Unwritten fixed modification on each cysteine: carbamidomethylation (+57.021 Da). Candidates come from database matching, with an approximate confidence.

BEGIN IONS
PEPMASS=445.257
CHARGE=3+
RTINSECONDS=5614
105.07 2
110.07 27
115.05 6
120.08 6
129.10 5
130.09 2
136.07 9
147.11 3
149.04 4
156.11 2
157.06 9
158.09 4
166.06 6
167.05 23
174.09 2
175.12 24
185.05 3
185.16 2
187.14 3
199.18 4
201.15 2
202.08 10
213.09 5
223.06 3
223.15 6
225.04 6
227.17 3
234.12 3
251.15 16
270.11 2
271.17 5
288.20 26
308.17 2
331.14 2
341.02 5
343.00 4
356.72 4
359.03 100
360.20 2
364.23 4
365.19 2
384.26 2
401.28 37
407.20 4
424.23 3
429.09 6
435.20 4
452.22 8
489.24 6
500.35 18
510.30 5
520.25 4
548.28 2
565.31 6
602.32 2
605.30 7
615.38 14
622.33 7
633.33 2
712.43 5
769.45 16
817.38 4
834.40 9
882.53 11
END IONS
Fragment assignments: y1 at 175.12, y2 at 288.20, y3 at 401.28, y3^2+ at 201.15, y4 at 500.35, y5 at 615.38, y6 at 712.43, y6^2+ at 356.72, y7 at 769.45, y8 at 882.53, y9^2+ at 510.30, b2 at 202.08, b4 at 452.22, b5 at 565.31, b6 at 622.33, b7^2+ at 360.20, b8 at 834.40, y1-NH3 at 158.09, y2-NH3 at 271.17, y3-NH3 at 384.26, b2-NH3 at 185.05, b4-NH3 at 435.20, b5-NH3 at 548.28, b6-NH3 at 605.30, b8-NH3 at 817.38, a2 at 174.09, a4 at 424.23, int LL-CO at 199.18, int PD at 213.09, int IH-CO at 223.15, int LL at 227.17, int IH at 251.15, int GPD at 270.11, int HLG at 308.17, int IHL at 364.23, int NIH at 365.19, imm(H) at 110.07
Shortlist:
1) SNIHLGPDVLLR [0.99]
Molecular formula: C59H100N18O17
Theoretical neutral mass: 1332.7514 Da
Intensity explained: 58%
Bonds covered: 10 of 11
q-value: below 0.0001
Precursor neutral mass: 1332.749 Da

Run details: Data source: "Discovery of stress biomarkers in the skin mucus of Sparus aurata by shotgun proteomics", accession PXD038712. Source organism: Sparus aurata. The peptides result from digestion with trypsin. Tandem mass spectra were obtained on Q Exactive.